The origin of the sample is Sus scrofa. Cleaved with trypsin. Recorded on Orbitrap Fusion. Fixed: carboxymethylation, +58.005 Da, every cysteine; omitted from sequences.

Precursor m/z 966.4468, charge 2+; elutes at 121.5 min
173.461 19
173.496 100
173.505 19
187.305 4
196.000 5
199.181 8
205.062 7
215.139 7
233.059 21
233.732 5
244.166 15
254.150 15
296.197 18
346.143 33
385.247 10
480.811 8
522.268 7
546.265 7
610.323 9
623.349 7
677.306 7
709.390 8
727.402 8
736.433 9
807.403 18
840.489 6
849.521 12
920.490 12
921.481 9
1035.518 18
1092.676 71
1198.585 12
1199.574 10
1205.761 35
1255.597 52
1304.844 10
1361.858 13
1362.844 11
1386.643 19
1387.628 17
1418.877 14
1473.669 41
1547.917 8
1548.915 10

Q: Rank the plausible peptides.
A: ACLISMGYDLGEVEFAR
Probability: 99%

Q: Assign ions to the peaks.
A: [(205.062, "a2"), (233.059, "b2"), (346.143, "b3"), (522.268, "y4"), (546.265, "b5"), (677.306, "b6"), (807.403, "y7"), (920.490, "y8"), (1035.518, "y9"), (1198.585, "y10"), (1255.597, "y11"), (1386.643, "y12"), (1473.669, "y13")]

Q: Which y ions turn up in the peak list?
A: y4, y7, y8, y9, y10, y11, y12 and y13.